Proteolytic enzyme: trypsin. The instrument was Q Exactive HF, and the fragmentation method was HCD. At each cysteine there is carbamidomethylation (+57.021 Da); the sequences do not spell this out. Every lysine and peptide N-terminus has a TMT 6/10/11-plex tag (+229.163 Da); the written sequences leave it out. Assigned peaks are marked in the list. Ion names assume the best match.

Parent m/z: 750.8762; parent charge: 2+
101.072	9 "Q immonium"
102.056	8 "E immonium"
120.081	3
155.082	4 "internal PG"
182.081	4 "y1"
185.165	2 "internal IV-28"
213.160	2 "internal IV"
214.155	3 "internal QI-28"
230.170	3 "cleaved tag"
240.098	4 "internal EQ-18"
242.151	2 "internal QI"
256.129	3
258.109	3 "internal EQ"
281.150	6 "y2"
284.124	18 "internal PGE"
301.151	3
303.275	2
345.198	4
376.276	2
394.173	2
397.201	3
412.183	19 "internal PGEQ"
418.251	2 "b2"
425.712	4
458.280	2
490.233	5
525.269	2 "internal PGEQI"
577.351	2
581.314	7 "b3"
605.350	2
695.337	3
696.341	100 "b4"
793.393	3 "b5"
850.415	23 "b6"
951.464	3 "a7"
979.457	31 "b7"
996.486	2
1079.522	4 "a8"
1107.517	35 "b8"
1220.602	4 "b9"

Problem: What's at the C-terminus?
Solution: That is tyrosine (Y).

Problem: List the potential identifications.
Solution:
- TSYDPGEQIVY - confident

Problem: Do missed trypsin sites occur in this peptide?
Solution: It has none.